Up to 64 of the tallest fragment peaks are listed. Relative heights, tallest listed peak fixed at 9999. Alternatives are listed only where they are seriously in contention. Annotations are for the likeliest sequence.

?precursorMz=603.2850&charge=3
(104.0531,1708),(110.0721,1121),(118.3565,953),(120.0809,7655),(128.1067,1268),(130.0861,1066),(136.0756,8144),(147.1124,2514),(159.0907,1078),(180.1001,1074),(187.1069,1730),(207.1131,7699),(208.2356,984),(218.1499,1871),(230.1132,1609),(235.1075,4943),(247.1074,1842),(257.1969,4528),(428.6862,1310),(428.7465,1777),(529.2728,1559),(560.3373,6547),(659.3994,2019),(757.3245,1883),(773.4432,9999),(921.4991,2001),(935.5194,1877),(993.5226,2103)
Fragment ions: immonium M = 104.0531; immonium F = 120.0809; y(1)-17 = 130.0861; y(1) = 147.1124; int. VS = 187.1069; a(2) = 207.1131; y(2) = 218.1499; int. SAA = 230.1132; b(2) = 235.1075; y(6) = 560.3373; y(7) = 659.3994; b(6) = 757.3245; y(9) = 773.4432
ID: SFLM[+15.9949]DFMM[+15.9949]GGVSAAIAK (prob. 60%); or SFLM[+15.9949]DFM[+15.9949]MGGVSAAIAK (prob. 25%); or SFLMDFM[+15.9949]M[+15.9949]GGVSAAIAK (prob. 5%)
Observed mass: 1806.833 Da

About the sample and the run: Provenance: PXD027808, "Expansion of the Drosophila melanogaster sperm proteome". Material from Drosophila melanogaster was analysed. Digestion of the proteins employed trypsin. The experiment used Q Exactive as its mass spectrometer.